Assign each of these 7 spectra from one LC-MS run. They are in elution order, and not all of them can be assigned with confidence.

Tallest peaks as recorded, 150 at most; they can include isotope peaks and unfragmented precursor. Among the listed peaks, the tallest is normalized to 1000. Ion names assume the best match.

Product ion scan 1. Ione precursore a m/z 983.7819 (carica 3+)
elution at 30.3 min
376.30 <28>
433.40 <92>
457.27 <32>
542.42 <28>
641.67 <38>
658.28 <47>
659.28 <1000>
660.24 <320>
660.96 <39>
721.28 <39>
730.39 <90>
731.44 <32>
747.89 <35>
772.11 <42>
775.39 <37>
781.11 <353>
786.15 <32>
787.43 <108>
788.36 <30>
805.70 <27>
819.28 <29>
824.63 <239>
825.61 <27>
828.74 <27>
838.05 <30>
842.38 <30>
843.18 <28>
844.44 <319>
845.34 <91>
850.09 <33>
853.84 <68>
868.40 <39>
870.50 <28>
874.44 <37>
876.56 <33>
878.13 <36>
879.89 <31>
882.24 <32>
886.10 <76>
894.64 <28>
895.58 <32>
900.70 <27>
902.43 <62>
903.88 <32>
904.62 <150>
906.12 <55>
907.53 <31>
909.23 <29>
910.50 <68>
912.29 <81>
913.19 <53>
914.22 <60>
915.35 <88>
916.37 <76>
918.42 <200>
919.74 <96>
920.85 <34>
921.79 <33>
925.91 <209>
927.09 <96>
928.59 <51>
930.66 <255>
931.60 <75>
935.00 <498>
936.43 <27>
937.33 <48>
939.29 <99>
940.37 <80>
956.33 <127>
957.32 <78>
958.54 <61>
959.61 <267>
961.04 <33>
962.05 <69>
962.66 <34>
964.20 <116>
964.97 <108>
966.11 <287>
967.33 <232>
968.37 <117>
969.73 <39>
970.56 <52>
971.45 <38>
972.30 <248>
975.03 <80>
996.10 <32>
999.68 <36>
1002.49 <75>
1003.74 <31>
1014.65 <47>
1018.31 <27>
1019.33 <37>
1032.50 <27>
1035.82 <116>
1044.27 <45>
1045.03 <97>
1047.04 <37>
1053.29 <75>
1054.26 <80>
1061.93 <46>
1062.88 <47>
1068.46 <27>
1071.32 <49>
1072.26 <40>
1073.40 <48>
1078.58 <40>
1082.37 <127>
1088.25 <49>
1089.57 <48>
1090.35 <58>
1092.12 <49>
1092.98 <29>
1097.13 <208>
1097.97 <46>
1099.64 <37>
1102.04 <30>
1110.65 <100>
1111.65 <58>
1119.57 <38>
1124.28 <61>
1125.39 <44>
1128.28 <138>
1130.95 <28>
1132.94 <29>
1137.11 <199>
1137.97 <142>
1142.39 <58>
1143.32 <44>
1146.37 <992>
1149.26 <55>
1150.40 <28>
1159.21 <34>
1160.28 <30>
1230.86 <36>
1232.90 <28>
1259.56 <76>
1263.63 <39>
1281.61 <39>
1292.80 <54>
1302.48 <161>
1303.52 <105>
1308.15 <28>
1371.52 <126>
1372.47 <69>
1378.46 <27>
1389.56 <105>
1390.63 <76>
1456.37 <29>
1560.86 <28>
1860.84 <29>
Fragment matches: 376.30 y1, 433.40 y2, 659.28 y4, 730.39 y5, 787.43 y6, 844.44 y7, 915.35 y8, 1002.49 y9, 1089.57 y10, 1560.86 y15, 781.11 y15++, 824.63 y16++, 904.62 y17++, 1142.39 b10, 1302.48 b11, 1389.56 b12, 1082.37 b21++, 1110.65 b22++, 1146.37 b23++, 1371.52 b12-H2O, 925.91 b18-H3PO4++, 1137.11 b23-H2O++, 956.33 a8, 1097.13 b23-H3PO4++ or y22-H2O++, 660.24 y4 13C, 731.44 y5 13C, 788.36 y6 13C, 845.34 y7 13C, 1143.32 b10 13C, 1303.52 b11 13C, 1372.47 b12-H2O 13C, 1390.63 b12 13C
Leading candidate: (tmt)-TGS(ph)PSSSASAC(cam)SPGGM(ox)LSSAGGAPEGK(tmt) - fair; or (tmt)-TGSPS(ph)SSASAC(cam)SPGGM(ox)LSSAGGAPEGK(tmt) - speculative
These differ only in where the modification sits.

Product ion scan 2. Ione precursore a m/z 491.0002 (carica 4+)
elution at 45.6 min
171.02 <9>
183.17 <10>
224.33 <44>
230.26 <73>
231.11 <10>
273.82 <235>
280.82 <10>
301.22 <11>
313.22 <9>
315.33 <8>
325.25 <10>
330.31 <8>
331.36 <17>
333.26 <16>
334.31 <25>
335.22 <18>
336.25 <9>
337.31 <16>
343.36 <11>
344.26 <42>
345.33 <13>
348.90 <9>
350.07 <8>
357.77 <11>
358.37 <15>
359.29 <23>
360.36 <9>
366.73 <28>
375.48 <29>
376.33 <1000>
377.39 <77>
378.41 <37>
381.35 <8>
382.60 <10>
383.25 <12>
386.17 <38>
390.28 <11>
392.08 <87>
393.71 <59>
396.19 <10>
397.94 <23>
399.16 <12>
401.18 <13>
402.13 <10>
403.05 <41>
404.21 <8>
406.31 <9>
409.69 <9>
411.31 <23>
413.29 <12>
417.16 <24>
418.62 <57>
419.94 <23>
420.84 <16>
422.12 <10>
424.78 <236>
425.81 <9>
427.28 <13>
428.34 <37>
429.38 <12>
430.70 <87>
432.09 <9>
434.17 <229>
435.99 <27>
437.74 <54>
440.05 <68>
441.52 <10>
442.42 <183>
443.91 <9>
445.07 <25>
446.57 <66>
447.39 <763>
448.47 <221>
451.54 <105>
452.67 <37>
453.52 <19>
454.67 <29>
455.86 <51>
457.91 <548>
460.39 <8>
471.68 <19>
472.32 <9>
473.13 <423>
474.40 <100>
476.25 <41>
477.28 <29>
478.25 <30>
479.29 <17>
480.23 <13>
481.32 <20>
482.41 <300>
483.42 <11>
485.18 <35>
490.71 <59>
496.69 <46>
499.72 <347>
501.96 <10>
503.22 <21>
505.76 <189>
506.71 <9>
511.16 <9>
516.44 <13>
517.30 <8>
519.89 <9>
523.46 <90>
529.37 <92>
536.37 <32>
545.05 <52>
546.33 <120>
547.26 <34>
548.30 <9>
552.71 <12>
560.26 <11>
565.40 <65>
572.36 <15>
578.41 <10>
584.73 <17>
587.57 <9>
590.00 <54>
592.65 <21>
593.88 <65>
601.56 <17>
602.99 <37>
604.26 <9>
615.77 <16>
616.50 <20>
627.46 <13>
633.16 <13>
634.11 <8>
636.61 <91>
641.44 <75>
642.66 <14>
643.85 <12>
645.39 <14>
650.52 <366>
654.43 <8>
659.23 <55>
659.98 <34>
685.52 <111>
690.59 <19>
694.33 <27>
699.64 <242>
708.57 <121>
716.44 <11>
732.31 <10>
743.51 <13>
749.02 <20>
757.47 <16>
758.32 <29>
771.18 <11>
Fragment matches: 376.33 y1, 447.39 y2, 546.33 y3, 273.82 y3++, 505.76 y7++, 428.34 b2, 529.37 b3, 616.50 b4, 685.52 b5-H3PO4, 699.64 b11-H2O++, 377.39 y1 13C, 429.38 b2 13C, 448.47 y2 13C, 547.26 y3 13C
Leading candidate: (tmt)-TPTSS(ph)PASS(ph)PLVAK(tmt) - fair; or (tmt)-TPTSS(ph)PAS(ph)SPLVAK(tmt) - speculative; or (tmt)-TPTS(ph)SPASS(ph)PLVAK(tmt) - speculative
These differ only in where the modification sits.

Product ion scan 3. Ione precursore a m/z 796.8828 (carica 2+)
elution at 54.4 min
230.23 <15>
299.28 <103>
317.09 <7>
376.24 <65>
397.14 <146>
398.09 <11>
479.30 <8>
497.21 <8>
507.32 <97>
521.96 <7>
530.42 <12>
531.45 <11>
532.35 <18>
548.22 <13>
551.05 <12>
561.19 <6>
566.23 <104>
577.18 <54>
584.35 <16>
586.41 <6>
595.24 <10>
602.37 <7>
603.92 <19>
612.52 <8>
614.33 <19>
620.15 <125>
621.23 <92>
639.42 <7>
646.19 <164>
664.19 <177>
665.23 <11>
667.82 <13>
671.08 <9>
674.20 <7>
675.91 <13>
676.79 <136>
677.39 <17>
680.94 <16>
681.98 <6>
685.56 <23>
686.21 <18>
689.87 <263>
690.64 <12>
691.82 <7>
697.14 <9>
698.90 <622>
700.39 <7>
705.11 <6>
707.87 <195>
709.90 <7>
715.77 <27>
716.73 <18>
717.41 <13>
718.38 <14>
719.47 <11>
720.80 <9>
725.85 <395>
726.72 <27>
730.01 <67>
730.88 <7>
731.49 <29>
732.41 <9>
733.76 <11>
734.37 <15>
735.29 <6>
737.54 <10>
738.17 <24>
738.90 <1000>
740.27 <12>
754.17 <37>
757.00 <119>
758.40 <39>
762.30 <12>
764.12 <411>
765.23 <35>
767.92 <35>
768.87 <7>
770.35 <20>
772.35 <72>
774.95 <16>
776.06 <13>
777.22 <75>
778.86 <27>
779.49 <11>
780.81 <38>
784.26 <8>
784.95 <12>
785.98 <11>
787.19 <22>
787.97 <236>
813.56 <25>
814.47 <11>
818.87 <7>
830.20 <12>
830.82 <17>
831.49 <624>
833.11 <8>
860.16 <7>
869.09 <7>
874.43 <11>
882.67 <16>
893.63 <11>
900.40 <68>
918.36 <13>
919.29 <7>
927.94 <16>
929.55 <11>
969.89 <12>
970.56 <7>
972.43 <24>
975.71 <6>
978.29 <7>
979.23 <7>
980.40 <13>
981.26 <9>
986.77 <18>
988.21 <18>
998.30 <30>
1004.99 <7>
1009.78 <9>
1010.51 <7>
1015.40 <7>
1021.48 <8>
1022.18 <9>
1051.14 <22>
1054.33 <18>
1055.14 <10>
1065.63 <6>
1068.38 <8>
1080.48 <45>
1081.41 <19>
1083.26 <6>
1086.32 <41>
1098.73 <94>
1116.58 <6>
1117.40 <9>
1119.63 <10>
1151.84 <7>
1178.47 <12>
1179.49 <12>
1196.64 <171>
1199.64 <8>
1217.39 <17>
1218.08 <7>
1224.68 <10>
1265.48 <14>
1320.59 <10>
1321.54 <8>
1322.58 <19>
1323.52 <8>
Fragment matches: 376.24 y1, 507.32 y2, 831.49 y5, 1196.64 y8, 397.14 b1, 972.43 b6, 1086.32 b7, 813.56 y5-H2O, 900.40 y6-H3PO4, 1098.73 y8-H3PO4, 577.18 b3-H2O, 664.19 b4-H3PO4, 787.97 parent-H2O++, 398.09 b1 13C, 665.23 b4-H3PO4 13C
Leading candidate: (tmt)-S(ph)PTS(ph)PLNMK(tmt) - good

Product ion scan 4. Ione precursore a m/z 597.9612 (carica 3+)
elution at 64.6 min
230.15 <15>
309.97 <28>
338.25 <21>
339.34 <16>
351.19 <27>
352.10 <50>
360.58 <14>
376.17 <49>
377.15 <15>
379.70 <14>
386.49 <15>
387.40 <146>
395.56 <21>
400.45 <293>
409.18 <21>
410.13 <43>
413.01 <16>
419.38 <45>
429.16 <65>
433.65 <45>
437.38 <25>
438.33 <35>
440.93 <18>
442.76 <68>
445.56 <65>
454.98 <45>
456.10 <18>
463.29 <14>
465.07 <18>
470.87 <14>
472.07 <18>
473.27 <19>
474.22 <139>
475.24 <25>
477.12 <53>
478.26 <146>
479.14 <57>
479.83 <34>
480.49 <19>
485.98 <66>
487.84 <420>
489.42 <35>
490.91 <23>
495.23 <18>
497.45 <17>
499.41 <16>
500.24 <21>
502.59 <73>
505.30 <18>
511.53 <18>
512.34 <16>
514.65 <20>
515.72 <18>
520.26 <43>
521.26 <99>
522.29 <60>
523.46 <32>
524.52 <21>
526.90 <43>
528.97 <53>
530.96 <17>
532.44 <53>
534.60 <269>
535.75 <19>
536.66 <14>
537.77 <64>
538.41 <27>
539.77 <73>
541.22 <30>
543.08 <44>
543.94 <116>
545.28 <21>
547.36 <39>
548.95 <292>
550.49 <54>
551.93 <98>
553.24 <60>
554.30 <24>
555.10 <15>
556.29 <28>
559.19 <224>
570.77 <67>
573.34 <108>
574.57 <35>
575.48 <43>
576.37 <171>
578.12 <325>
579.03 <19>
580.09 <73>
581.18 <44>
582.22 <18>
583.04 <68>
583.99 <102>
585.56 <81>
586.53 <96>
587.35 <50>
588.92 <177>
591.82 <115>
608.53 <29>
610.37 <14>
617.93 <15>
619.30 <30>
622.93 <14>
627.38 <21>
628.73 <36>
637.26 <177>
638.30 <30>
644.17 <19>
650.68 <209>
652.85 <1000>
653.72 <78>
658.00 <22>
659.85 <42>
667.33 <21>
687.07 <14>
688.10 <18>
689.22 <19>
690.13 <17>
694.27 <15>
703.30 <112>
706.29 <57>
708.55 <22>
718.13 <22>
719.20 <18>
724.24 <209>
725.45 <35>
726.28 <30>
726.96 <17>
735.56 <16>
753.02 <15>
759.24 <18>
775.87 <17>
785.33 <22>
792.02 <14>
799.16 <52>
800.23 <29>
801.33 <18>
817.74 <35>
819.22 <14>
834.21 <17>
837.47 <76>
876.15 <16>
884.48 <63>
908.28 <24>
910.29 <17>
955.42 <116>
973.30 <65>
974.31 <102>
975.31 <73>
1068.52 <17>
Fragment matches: 474.22 y4, 637.26 y5, 724.24 y6, 837.47 y7, 785.33 b5, 884.48 b6, 955.42 b7, 478.26 b7++, 534.60 b8++, 578.12 b9++, 703.30 b11++, 619.30 y5-H2O, 706.29 y6-H2O, 475.24 y4 13C
Leading candidate: (tmt)-LSSS(ph)TVAISYSPDR - speculative; or (tmt)-LSSST(ph)VAISYSPDR - speculative; or (tmt)-LSS(ph)STVAISYSPDR - speculative; or (tmt)-LS(ph)SSTVAISYSPDR - speculative
These differ only in where the modification sits.

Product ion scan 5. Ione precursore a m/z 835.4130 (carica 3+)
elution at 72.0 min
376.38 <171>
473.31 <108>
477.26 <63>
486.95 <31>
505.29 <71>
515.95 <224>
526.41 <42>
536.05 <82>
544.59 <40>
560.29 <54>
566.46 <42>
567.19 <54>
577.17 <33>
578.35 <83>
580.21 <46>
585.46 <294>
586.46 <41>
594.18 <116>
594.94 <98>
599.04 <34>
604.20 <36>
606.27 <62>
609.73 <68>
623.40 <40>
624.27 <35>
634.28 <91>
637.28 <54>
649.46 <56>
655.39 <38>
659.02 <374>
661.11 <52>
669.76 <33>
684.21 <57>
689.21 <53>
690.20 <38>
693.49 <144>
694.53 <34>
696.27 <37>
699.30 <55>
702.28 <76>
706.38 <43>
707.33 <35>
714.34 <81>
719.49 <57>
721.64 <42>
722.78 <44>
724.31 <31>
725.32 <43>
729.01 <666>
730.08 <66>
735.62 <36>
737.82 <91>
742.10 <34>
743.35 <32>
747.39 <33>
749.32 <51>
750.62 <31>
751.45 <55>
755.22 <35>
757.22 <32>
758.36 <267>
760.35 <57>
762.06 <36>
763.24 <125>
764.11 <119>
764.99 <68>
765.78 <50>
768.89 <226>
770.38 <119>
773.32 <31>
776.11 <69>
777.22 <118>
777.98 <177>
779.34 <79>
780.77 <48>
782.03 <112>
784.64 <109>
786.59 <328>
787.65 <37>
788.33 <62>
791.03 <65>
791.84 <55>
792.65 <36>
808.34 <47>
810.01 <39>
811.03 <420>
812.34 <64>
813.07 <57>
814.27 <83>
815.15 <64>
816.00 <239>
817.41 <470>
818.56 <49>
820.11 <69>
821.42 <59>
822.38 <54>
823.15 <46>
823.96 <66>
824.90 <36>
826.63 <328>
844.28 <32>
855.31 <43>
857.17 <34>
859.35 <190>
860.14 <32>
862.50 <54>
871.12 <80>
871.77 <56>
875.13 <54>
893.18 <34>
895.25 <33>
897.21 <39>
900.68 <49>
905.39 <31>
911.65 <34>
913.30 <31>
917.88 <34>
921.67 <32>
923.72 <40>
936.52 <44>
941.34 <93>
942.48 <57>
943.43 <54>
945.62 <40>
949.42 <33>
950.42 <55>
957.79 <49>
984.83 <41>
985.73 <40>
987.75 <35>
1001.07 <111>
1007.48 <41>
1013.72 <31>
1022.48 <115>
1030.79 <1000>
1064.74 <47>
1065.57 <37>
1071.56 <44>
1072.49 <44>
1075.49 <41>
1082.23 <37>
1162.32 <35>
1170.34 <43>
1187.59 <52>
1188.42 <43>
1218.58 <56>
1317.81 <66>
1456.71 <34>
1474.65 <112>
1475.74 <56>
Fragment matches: 376.38 y1, 505.29 y2, 634.28 y3, 763.24 y4, 1030.79 y7, 515.95 y7++, 1317.81 y10, 1187.59 b9, 594.18 b9++, 659.02 b10++, 1474.65 b12, 786.59 b13++, 693.49 b11-H2O++, 729.01 b12-H2O++, 585.46 b3 or b9-H2O++, 737.82 b12++ or b13-H3PO4++, 1188.42 b9 13C, 1475.74 b12 13C
Leading candidate: (tmt)-TS(ph)SVLGM(ox)SVESAPAVEEEK(tmt) - tentative; or (tmt)-TSS(ph)VLGM(ox)SVESAPAVEEEK(tmt) - speculative; or (tmt)-T(ph)SSVLGM(ox)SVESAPAVEEEK(tmt) - speculative
These differ only in where the modification sits.

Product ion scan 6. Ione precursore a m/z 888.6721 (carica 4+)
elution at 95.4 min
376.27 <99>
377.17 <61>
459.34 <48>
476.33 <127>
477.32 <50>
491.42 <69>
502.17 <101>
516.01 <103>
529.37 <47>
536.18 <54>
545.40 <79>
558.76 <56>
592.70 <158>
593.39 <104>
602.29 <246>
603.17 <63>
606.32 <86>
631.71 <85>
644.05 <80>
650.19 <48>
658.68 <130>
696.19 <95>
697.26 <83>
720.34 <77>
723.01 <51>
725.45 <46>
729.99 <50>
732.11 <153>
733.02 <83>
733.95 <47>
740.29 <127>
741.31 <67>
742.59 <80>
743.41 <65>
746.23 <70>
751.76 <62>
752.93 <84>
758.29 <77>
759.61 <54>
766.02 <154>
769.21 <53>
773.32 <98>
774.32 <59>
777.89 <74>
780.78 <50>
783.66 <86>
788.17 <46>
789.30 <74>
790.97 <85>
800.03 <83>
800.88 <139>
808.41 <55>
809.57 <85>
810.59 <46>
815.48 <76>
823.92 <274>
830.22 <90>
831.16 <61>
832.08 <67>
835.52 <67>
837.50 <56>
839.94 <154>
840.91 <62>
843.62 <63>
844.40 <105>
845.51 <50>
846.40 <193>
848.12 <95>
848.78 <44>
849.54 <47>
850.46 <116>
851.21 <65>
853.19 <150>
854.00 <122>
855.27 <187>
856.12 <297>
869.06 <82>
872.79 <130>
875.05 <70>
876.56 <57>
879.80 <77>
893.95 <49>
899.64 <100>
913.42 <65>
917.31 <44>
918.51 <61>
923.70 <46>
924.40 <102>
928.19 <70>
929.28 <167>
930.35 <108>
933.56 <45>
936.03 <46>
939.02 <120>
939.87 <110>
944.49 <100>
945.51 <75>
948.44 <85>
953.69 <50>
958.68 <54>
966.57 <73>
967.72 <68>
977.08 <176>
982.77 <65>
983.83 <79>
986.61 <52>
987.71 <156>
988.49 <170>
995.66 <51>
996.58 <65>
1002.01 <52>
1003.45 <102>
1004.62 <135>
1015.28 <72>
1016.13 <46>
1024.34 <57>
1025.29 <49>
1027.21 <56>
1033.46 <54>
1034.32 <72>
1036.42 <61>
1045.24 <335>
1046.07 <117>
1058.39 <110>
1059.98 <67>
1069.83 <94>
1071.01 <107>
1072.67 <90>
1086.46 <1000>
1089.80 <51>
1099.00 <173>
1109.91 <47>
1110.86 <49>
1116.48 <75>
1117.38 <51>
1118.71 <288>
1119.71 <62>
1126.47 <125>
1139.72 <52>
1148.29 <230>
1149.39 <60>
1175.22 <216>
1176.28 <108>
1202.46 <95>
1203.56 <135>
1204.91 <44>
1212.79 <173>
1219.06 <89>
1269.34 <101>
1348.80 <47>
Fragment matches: 376.27 y1, 602.29 y3, 769.21 y4, 856.12 y5, 1003.45 y6, 1116.48 y7, 773.32 y11++, 823.92 y12++, 1219.06 y19++, 830.22 b6, 929.28 b7, 1058.39 b8, 853.19 b14++, 758.29 y5-H3PO4, 603.17 y3 13C, 831.16 b6 13C, 930.35 b7 13C
Leading candidate: (tmt)-EGISDVVEGM(ox)ELNSSITSQDVLM(ox)SS(ph)PEK(tmt) - fair; or (tmt)-EGISDVVEGM(ox)ELNSSITSQDVLM(ox)S(ph)SPEK(tmt) - speculative
These differ only in where the modification sits.

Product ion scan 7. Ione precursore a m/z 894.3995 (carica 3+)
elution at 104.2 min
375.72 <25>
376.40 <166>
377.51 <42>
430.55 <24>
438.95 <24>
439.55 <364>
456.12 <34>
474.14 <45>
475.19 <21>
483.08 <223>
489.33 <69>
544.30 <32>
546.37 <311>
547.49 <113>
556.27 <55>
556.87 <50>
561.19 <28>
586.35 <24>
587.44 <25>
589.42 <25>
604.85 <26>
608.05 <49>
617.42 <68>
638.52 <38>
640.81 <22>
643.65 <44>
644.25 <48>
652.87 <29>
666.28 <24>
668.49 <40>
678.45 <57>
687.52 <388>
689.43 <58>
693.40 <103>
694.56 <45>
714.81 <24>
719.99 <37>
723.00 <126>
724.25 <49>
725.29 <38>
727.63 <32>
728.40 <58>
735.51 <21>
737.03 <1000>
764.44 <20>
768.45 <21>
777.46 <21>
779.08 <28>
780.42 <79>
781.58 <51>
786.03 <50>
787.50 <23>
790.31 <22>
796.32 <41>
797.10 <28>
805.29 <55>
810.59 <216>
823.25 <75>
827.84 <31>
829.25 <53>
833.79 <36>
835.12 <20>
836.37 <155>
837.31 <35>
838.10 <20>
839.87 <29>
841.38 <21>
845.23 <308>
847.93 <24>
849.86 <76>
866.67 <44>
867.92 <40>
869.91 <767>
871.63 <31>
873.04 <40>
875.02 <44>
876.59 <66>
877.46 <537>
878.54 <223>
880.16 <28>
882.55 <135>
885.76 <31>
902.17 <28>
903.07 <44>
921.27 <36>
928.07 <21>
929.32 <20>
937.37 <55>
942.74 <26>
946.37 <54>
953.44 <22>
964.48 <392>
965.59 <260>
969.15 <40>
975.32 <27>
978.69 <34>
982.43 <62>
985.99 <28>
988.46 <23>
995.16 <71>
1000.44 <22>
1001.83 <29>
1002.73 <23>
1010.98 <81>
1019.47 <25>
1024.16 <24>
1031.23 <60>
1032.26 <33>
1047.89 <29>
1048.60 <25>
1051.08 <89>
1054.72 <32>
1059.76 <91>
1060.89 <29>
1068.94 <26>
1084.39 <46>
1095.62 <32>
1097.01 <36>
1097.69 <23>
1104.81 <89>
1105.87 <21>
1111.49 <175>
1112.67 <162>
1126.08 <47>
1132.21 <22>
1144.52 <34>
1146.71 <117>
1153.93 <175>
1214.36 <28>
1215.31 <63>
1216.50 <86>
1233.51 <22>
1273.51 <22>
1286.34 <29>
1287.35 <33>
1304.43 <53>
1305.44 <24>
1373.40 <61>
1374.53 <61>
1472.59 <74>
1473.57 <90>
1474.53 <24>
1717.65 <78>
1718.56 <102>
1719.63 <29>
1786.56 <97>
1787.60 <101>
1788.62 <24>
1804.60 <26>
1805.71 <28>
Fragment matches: 376.40 y1, 489.33 y2, 546.37 y3, 693.40 y4, 780.42 y5, 877.46 y6, 439.55 y6++, 964.48 y7, 483.08 y7++, 1111.49 y8, 1304.43 b9, 1717.65 b12, 1804.60 b13, 1153.93 b18++, 687.52 b10-H3PO4++, 1472.59 b11-H3PO4, 737.03 b11-H3PO4++, 810.59 b12-H3PO4++, 1786.56 b13-H2O, 1047.89 b17-H3PO4++, 1104.81 b18-H3PO4++, 377.51 y1 13C, 547.49 y3 13C, 694.56 y4 13C, 781.58 y5 13C, 878.54 y6 13C, 965.59 y7 13C, 1305.44 b9 13C, 1718.56 b12 13C, 1787.60 b13-H2O 13C, 1805.71 b13 13C
Leading candidate: (tmt)-FDS(ph)NEEDSAS(ph)VFSPSFGLK(tmt) - fair; or (tmt)-FDS(ph)NEEDS(ph)ASVFSPSFGLK(tmt) - speculative
These differ only in where the modification sits.

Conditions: Sample source (organism): Homo sapiens. Recorded for this sample: strain: HEK293T; material: cells; extract: phosphopeptide enrichment (Fe-NTA); fraction: 5. The proteins were cleaved with trypsin. Instrument = Orbitrap Fusion Lumos; fragmentation = CID. Fragments were measured at unit resolution, so match them within 0.5 m/z.